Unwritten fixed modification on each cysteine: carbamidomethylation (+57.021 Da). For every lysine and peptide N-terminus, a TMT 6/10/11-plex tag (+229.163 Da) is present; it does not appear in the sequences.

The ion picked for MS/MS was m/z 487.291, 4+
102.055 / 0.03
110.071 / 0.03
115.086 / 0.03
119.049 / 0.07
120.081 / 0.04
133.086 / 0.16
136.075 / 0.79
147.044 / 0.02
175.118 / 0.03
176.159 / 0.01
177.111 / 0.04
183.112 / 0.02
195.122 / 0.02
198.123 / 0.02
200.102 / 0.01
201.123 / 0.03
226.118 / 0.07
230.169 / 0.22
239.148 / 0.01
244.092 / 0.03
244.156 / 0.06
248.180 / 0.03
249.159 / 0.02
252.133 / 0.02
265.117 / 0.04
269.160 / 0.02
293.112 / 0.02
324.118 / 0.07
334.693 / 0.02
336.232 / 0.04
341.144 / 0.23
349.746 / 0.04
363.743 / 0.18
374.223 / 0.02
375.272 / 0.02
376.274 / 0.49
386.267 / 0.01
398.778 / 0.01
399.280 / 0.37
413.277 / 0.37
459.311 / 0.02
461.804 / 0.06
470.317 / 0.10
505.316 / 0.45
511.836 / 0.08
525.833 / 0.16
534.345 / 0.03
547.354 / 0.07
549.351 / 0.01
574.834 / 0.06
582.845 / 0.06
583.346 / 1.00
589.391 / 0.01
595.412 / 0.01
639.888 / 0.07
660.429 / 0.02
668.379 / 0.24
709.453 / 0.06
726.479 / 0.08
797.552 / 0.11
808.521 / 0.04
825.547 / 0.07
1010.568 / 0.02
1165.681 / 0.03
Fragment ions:
- y1 +K, 376.274
- y2 +E, 505.316
- y3 +Y, 668.379
- y3^2+, 334.693
- b1 +R, 386.267
- b4 +ILN, 726.479
- b4^2+, 363.743
- b5 +V, 825.547
- b5^2+, 413.277
- b6^2+ +P, 461.804
- b7^2+ +Q, 525.833
- b8 +D, 1165.681
- b8^2+, 583.346
- b9^2+ +L, 639.888
- y2-18^2+, 244.156
- b3-17, 595.412
- b4-17, 709.453
- b5-17, 808.521
- b8-17^2+, 574.834
- a5, 797.552
- PQ-28 internal, 198.123
- PQ internal, 226.118
- QD internal, 244.092
- YE-28 internal, 265.117
- YE internal, 293.112
- PQD internal, 341.144
- imm. E, 102.055
- imm. Y, 136.075
- intact tag, 230.169
Peptide candidates:
1. RILNVPQDLYEK - 0.99
Share of listed intensity explained: 76% | Cleavages seen: 9 of 11 | Taxon: Mus musculus | Neutral mass: 1945.135 Da | Order taken from the database: I2-N4

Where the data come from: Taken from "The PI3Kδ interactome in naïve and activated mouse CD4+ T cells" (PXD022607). Derived from Mus musculus. The sample: material: CD4+ T cell blasts; extract: streptavidin affinity purification; mixed: p110δ-AviTag vs control pull-down, unstimulated vs TCR-stimulated. The proteins had been digested by trypsin. For these measurements the instrument was Q Exactive Plus and fragmentation was done by HCD.